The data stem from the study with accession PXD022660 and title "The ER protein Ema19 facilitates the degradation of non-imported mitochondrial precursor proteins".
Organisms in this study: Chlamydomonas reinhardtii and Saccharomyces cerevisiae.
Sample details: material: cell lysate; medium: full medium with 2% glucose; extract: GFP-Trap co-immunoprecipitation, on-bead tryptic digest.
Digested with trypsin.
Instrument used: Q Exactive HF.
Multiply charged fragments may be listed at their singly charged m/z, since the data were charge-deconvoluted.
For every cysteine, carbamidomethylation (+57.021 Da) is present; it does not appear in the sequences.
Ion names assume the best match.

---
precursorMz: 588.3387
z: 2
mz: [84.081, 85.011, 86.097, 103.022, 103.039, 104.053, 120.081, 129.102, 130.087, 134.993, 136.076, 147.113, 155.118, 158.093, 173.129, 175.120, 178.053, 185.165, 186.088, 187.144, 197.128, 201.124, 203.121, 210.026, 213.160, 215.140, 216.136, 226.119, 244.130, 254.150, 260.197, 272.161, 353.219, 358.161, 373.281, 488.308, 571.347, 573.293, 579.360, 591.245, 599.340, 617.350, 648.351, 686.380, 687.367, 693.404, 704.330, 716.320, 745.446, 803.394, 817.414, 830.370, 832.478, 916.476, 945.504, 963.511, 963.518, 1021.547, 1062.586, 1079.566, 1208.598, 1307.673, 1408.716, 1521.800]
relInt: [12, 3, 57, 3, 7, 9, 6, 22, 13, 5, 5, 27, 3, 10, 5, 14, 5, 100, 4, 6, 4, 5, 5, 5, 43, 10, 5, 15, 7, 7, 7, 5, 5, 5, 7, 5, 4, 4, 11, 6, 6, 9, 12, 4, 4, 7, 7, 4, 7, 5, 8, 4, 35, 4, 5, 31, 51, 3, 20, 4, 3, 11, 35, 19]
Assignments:
84.081  imm K-NH3
86.097  imm L/I
104.053  imm M
129.102  y1-H2O+
130.087  y1-NH3+
147.113  y1+
185.165  a2+
213.160  b2+
216.136  int(SK)
260.197  y2+
358.161  int(EDL)
373.281  y3+
488.308  y4+
599.340  y5-H2O+
617.350  y5+
745.446  y6+
803.394  b7+
832.478  y7+
916.476  b8+
945.504  y8-H2O+
963.518  y8+
1062.586  y9+
Assignment: LVMSKEDLLK
How sure: firm
Precursor error: -0.3 ppm
Bond coverage: 9 of 9
Source protein: Threonine--tRNA ligase, cytoplasmic (THS1, P04801)
Residues: 225-234
Observed mass: 1174.663 Da
Residues whose order the peaks leave open: none